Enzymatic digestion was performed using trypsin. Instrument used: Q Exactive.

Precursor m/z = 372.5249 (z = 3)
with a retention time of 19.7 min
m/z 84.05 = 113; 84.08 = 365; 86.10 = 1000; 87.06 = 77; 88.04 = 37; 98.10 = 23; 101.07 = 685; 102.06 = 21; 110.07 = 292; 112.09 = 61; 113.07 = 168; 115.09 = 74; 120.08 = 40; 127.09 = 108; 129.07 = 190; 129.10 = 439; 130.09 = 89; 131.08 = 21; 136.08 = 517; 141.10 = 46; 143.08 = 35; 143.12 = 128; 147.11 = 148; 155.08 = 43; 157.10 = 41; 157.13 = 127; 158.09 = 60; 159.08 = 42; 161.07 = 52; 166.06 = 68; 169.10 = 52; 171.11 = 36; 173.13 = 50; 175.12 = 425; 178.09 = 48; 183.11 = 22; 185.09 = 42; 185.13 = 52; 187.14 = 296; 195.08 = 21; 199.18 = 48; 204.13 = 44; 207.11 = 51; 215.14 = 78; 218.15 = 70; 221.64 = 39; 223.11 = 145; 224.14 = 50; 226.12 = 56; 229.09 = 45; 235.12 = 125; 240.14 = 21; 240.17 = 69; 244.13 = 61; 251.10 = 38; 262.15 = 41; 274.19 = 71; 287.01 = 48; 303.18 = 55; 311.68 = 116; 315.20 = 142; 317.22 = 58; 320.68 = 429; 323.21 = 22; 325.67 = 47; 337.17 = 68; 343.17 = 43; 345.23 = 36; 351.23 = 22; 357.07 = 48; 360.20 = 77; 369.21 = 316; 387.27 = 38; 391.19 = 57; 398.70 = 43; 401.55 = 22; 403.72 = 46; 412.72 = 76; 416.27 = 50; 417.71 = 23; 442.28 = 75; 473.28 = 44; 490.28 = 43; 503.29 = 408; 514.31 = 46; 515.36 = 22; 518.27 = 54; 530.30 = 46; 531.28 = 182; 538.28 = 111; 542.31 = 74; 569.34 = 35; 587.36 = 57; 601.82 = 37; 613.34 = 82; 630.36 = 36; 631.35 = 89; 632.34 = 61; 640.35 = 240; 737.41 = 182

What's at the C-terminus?
Arginine [R].

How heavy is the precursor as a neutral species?
The neutral mass is 1114.553 Da, from (m/z − 1.00728) × 3.

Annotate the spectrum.
ion	m/z
y(1)	175.12
y(3)	416.27
y(4)	503.29
y(5)	640.35
y(5)^2	320.68
y(6)	737.41
y(6)^2	369.21
y(7)^2	412.72
b(2)	129.07
y(1)-NH3	158.09
y(5)-H2O^2	311.68
y(6)-H2O^2	360.20
y(7)-H2O^2	403.72
a(2)	101.07
internal SP-CO	157.10
internal SP	185.09
internal YS-CO	223.11
internal PH	235.12
internal YS	251.10
Q-NH3 immonium	84.05
L/I immonium	86.10
H immonium	110.07
R-NH3 immonium	112.09
Y immonium	136.08

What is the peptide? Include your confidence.
GAYSPHSQIR
Match confidence: confident

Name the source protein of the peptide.
Class I SAM-dependent rRNA methyltransferase (DF015_04050, A0AB74DDM5, Burkholderia ubonensis), residues 52 to 61; the same sequence is also encoded elsewhere (other genes: 11).

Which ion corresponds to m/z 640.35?
Assignment for m/z 640.35: y(5), i.e. the last 5 residues (HSQIR), charge 1+.

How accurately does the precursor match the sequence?
We calculate m/z 372.5246, so the error is +0.8 ppm.